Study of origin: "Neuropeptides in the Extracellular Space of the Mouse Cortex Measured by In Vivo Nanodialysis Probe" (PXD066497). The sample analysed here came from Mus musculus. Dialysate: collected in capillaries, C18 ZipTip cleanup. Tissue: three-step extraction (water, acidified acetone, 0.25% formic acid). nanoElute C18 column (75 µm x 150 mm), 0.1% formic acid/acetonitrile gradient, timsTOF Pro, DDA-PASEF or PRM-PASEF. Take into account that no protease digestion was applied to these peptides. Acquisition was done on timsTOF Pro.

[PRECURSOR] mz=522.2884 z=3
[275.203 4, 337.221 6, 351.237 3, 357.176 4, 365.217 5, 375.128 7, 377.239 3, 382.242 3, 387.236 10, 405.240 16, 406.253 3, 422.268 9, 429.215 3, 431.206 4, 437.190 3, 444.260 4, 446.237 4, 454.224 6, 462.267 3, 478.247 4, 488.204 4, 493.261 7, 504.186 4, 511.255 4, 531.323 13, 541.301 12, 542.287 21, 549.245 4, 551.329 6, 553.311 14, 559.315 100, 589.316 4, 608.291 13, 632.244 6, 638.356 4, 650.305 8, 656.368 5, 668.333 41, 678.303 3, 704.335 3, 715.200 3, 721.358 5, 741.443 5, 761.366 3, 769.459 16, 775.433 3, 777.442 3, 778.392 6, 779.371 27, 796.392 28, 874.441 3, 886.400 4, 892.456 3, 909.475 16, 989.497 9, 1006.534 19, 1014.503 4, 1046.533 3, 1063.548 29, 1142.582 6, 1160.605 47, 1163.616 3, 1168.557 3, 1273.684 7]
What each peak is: 275.203 = y2, 422.268 = y3, 553.311 = y4, 668.333 = y5, 796.392 = y6, 909.475 = y7, 1006.534 = y8, 1063.548 = y9, 1160.605 = y10, 1273.684 = y11, 405.240 = b3, 559.315 = b5, 656.368 = b6, 769.459 = b7, 778.392 = y6-H2O, 779.371 = y6-NH3, 892.456 = y7-NH3, 446.237 = y7-H2O(2+), 989.497 = y8-NH3, 1046.533 = y9-NH3, 1142.582 = y10-H2O, 387.236 = b3-H2O, 541.301 = b5-H2O, 542.287 = b5-NH3, 638.356 = b6-H2O, 531.323 = a5, 375.128 = internal QDM, 454.224 = internal PLQD
Call: KYLPGPLQDMFKK
ID confidence: secure, 99%
PTMs: none
Molecular formula: C74H117N17O18S
Calculated monoisotopic mass: 1563.8483 Da
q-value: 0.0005
Measured neutral mass: 1563.843 Da